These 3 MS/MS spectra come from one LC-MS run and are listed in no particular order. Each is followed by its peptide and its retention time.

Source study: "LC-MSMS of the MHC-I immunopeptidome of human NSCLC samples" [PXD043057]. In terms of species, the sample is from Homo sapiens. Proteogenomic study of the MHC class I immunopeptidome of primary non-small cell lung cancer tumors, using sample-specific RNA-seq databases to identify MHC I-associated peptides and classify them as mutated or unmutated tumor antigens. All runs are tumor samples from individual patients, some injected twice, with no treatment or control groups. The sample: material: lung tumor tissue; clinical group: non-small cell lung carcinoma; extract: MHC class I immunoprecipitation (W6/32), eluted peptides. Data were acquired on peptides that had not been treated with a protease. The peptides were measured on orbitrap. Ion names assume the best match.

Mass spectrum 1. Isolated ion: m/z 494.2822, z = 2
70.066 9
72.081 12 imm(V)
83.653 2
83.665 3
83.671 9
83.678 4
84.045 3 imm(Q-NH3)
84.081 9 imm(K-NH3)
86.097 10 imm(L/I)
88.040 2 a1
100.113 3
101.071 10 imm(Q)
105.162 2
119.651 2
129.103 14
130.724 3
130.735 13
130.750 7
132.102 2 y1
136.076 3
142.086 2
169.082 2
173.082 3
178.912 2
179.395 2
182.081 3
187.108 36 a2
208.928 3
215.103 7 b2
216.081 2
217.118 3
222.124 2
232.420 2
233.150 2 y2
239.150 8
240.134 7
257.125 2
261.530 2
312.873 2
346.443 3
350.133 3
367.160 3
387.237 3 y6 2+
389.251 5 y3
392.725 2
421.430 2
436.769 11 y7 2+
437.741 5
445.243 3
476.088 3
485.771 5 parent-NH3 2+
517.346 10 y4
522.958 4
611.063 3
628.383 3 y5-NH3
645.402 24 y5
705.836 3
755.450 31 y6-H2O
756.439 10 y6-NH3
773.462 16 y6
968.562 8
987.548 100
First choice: DVQQKRTL
Match probability: 0.99
RT: 16.3 min

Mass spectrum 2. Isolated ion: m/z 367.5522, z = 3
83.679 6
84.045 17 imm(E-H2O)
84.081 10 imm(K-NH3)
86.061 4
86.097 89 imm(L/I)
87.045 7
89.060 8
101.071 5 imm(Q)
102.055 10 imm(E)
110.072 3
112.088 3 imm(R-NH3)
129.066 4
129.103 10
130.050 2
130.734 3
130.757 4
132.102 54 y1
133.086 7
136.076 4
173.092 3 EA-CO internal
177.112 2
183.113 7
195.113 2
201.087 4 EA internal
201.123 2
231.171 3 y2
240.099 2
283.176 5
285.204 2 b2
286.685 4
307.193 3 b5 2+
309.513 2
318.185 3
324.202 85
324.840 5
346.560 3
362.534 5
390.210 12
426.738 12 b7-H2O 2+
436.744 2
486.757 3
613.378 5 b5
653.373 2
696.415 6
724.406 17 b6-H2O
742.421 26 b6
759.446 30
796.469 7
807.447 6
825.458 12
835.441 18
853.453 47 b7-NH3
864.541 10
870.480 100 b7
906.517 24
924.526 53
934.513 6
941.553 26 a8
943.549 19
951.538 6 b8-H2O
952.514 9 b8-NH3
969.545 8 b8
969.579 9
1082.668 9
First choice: RKKEAEQVL
Match probability: 0.99
RT: 19.7 min

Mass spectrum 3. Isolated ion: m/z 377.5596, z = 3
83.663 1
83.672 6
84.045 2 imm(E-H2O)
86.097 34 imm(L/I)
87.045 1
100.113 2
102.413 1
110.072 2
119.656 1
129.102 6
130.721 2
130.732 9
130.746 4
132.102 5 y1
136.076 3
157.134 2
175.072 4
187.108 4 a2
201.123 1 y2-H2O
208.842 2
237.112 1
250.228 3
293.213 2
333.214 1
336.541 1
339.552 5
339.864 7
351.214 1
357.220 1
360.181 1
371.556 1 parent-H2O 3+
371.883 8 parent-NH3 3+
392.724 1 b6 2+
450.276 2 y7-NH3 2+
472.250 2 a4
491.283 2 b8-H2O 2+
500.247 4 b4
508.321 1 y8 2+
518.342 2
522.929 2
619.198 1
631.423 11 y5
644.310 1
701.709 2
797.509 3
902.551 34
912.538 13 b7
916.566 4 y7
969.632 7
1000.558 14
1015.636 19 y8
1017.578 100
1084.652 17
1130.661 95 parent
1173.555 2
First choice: DVREKRKSL
Match probability: 0.99
RT: 12.0 min